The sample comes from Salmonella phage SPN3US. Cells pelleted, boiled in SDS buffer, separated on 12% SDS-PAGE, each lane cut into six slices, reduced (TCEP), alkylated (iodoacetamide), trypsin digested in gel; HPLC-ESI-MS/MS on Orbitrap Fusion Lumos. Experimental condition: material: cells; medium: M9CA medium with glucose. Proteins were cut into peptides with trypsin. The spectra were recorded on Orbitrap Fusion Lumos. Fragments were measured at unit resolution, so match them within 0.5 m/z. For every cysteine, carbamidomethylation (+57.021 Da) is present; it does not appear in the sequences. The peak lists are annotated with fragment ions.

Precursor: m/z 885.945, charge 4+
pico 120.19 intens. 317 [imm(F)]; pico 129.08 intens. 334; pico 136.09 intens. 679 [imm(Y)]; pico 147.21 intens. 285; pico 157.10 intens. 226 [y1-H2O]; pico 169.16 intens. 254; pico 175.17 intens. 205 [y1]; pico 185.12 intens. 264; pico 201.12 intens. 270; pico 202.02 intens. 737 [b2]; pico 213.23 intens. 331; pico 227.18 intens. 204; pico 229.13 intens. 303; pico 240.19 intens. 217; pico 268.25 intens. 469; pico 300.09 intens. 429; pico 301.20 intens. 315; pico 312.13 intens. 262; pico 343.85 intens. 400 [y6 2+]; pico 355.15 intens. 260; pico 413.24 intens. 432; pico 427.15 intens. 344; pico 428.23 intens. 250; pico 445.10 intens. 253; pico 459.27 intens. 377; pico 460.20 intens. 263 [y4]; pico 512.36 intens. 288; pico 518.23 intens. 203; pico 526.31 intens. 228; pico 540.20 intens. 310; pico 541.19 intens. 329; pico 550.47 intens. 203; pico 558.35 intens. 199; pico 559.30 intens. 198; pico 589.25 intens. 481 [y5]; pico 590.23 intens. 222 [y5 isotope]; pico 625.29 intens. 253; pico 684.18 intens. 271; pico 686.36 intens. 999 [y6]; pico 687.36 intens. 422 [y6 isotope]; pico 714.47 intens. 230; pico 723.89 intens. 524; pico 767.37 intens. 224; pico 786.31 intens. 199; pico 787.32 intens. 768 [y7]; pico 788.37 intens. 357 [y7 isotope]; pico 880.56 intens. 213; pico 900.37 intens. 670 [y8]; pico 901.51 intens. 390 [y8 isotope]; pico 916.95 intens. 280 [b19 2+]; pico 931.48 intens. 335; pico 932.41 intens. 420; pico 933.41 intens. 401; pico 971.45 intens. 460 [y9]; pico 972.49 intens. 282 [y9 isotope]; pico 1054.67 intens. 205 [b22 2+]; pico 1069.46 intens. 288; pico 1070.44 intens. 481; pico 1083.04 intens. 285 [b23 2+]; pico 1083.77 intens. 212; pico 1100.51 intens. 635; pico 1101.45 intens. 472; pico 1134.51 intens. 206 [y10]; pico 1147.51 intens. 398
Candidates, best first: {"SNVPGGPSTKDHDTGVSPVFAGGIEYAITPEIATR": "90%"}
Bonds covered: 12 of 34; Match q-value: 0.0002; Observed mass: 3539.751 Da; Residues the ladder does not order: S1-N2, V3-V19, F20-G22, I24-E25, I32-T34